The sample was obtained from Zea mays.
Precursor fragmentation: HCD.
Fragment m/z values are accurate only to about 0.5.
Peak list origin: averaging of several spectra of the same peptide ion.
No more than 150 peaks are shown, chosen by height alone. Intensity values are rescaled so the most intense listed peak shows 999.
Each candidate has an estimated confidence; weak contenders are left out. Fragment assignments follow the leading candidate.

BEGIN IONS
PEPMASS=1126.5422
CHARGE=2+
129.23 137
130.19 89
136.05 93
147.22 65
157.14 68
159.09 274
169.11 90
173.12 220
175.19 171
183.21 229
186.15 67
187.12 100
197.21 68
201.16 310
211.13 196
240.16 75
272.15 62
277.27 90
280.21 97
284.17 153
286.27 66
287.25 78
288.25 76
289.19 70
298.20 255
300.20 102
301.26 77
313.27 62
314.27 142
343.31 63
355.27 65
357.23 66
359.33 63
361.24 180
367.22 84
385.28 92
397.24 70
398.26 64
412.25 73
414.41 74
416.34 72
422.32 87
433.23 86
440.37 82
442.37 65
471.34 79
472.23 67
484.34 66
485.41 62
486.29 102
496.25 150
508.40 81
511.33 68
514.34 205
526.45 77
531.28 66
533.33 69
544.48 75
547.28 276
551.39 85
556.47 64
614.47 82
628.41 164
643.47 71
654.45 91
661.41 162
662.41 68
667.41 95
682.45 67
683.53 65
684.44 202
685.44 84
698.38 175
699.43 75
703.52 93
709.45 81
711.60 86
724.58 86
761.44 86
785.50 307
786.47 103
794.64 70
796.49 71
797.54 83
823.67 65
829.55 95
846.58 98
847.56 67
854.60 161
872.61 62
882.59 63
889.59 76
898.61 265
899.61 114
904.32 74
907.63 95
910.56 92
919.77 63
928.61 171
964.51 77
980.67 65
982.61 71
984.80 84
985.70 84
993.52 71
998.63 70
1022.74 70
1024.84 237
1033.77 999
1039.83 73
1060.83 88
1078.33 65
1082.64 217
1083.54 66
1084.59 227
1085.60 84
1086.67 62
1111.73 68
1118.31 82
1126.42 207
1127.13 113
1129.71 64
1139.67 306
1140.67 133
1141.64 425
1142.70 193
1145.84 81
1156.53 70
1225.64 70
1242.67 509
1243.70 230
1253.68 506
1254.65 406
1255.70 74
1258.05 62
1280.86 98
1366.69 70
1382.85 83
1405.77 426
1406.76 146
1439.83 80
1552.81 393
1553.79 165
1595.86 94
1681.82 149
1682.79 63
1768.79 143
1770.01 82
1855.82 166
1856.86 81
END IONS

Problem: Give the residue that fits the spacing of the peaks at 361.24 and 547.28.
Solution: Peak-to-peak difference 186.04; matches tryptophan (W), residue mass 186.08.

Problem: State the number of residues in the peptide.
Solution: Length: 19 residues.

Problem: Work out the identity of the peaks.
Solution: y1 +R (175.19) | y3 +GE (361.24) | y4 +W (547.28) | y5 +H (684.44) | y6 +T (785.50) | y7 +L (898.61) | y8 +W (1084.59) | y9 +G (1141.64) | y10 +T (1242.67) | y11 +Y (1405.77) | y11++ (703.52) | y12 +F (1552.81) | y13 +E (1681.82) | y14 +S (1768.79) | y15 +S (1855.82) | y15++ (928.61) | y17++ +PL (1033.77) | b2 +SV (187.12) | b3 +P (284.17) | b4 +L (397.24) | b5 +S (484.34) | b10 (1111.73) | y1-H2O (157.14) | y2-H2O (286.27) | y2-NH3 (287.25) | y3-H2O (343.31) | y5-NH3 (667.41) | y10-NH3 (1225.64) | b2-H2O (169.11) | b7-H2O (682.45) | b8-H2O (829.55) | a9 (982.61) | a13 (1439.83) | immonium Y (136.05) | immonium W (159.09) | y5 M+1 (685.44) | y6 M+1 (786.47) | y7 M+1 (899.61) | y8 M+1 (1085.60) | y9 M+1 (1142.70) | y10 M+1 (1243.70) | y11 M+1 (1406.76) | y12 M+1 (1553.79) | y13 M+1 (1682.79) | y15 M+1 (1856.86)

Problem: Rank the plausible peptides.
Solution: SVPLSSEFYTGWLTHWGER
Assignment confidence: very strong, 99%
Close rivals: none close

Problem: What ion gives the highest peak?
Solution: Ion: y17++. m/z: 1033.77. Corresponds to the last 17 residues (PLSSEFYTGWLTHWGER), charge 2+.

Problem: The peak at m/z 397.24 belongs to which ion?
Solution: You are looking at b4 at m/z 397.24, which corresponds to the first 4 residues (SVPL), charge 1+.

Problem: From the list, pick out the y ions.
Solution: y1, y3, y4, y5, y6, y7, y8, y9, y10, y11, y12, y13, y14, y15 and y17.

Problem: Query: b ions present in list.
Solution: b2, b3, b4, b5 and b10.